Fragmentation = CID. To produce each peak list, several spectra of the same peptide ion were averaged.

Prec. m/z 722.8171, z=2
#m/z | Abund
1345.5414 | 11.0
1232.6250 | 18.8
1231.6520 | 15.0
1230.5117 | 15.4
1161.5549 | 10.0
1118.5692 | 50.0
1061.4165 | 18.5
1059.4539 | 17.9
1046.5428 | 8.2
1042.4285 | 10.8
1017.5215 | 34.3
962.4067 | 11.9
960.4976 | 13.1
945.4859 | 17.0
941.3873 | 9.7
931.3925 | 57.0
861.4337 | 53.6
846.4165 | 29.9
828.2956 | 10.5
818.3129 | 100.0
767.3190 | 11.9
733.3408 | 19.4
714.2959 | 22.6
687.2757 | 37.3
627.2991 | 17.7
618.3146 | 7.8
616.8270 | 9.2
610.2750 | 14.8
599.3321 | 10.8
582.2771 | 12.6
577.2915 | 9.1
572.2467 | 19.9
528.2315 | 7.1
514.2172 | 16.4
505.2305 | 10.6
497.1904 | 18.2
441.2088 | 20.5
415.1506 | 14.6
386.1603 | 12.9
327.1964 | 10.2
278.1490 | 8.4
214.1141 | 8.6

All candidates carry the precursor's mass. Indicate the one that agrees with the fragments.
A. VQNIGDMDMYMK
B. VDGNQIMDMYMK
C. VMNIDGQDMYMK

(B)

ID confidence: 99%
Peaks accounted for: 278.15 = y2; 441.21 = y3; 572.25 = y4; 687.28 = y5; 818.31 = y6; 931.39 = y7; 1059.45 = y8; 1230.51 = y10; 1345.54 = y11; 386.16 = b4; 514.22 = b5; 627.30 = b6; 1042.43 = y8-NH3; 497.19 = b5-NH3; 610.28 = b6-NH3; 714.30 = parent-NH3++; 415.15 = internal DGNQ